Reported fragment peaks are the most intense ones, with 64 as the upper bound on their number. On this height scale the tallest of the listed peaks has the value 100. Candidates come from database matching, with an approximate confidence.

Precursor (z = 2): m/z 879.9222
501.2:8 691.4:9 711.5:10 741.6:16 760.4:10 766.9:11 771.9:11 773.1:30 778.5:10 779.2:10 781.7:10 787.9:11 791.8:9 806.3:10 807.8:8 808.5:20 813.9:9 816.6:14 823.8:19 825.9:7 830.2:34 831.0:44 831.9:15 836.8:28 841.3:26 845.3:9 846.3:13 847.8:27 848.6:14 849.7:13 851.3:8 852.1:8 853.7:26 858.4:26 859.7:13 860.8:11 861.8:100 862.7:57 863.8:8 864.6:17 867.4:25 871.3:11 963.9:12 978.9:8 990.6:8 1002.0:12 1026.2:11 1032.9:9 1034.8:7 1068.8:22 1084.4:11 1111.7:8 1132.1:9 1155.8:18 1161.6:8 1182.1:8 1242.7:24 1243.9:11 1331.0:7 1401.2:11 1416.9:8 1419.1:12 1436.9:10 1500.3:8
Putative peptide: LTQSSSSSSSSSNTIASK
How sure: fairly confident
PTMs: none; Monoisotopic mass: 1757.8279 Da; Precursor mass error: +1.1 ppm; Bond coverage: 8 of 17; From protein: Uncharacterized protein (SELMODRAFT_439213, D8R1A3); Residues: 138-155; Taxon: Selaginella moellendorffii; Precursor neutral mass: 1757.830 Da; Order not shown by the fragments: S11-K18
Matched peaks: 773.1 (y16++) | 1242.7 (y13) | 1068.8 (y11) | 823.8 (y17++) | 1155.8 (y12) | 871.3 (precursor-H2O++) | 1243.9 (y13 13C) | 760.4 (b8-H2O) | 778.5 (b8) | 1436.9 (b15-H2O) | 691.4 (b7) | 1416.9 (y15) | 807.8 (y8)

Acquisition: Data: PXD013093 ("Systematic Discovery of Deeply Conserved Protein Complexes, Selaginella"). Sample species: Selaginella moellendorffii. Digest: trypsin. Measured on Orbitrap Fusion Lumos. Low-resolution MS/MS; allow 0.5 m/z on fragment masses.